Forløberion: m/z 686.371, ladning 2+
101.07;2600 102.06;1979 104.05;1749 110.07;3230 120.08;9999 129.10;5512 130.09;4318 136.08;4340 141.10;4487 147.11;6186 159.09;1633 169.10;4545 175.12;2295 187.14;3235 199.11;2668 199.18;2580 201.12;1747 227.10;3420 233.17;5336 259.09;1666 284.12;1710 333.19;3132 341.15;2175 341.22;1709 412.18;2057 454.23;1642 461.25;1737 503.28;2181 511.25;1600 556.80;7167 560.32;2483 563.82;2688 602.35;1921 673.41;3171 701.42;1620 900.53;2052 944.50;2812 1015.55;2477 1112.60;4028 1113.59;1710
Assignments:
147.11: y1
333.19: y2
461.25: y3
560.32: y4
673.41: y5
900.53: y7
563.82: y9^2
129.10: y1-H2O
130.09: y1-NH3
341.15: int PEN
341.22: int NII
454.23: int PENI
101.07: Imm-Q
102.06: Imm-E
159.09: Imm-W
Best match: GTSPENIIVQWK, confident, 99%
Modifications: none
Calculated monoisotopic mass: 1370.7194 Da
Intensity explained: 35%
Bond coverage: 7 of 11
Order not fixed by the main ion series: G1-S3, P4-E5, N6-I7

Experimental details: The digesting enzyme was trypsin. Peptide fragmentation: HCD.